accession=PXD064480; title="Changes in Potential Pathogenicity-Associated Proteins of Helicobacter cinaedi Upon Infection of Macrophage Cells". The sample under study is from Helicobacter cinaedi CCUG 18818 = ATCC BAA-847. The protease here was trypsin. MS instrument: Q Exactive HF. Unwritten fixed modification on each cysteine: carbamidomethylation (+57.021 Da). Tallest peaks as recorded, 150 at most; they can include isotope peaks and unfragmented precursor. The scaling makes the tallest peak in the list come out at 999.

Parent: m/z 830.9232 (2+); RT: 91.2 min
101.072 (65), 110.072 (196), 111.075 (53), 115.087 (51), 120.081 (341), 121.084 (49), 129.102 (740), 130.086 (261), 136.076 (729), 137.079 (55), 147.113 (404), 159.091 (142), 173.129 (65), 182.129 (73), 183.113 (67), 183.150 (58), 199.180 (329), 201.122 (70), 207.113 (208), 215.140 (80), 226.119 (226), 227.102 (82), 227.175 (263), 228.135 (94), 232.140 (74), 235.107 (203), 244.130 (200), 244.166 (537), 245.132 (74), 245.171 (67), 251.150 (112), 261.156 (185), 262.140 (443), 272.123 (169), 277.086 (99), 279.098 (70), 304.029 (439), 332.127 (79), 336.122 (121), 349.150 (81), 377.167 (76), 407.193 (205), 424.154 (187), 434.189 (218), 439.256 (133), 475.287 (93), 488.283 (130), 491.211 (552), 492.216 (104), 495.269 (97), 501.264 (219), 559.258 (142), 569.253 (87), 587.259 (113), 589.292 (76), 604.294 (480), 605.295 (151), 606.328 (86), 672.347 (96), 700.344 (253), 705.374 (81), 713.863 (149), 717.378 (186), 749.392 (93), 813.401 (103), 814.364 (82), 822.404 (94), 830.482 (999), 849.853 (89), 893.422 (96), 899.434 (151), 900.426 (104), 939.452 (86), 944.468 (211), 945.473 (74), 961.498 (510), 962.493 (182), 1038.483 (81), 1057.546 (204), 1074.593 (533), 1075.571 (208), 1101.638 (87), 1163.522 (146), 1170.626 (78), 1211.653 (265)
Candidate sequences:
1) YANTHLMLILGGDDK (firm)
Modifications: none
Chemical formula: C73H117N19O23S
Calculated mass: 1659.8290 Da
Intensity explained: 60%
Backbone bonds with an ion: 13 of 14
Observed mass: 1659.832 Da
Fragment annotation: y1 at 147.113, y2 at 262.140, y3 at 377.167, y4 at 434.189, y5 at 491.211, y6 at 604.294, y7 at 717.378, y9 at 961.498, y10 at 1074.593, y11 at 1211.653, y11++ at 606.328, y13++ at 713.863, y14++ at 749.392, b2 at 235.107, b3 at 349.150, b5 at 587.259, b6 at 700.344, b8 at 944.468, b9 at 1057.546, b10 at 1170.626, y1-H2O at 129.102, y1-NH3 at 130.086, y2-H2O at 244.130, b3-NH3 at 332.127, b5-H2O at 569.253, b7-NH3 at 814.364, b7-H2O++ at 407.193, a2 at 207.113, a6 at 672.347, precursor-NH3++ at 822.404, int(LI-CO) at 199.180, int(LI) at 227.175, int(LGG) at 228.135, int(LM) at 245.132, int(HL) at 251.150, immonium H at 110.072, immonium Y at 136.076, immonium H M+1 at 111.075, immonium Y M+1 at 137.079, y5 M+1 at 492.216, y6 M+1 at 605.295, b8 M+1 at 945.473, y9 M+1 at 962.493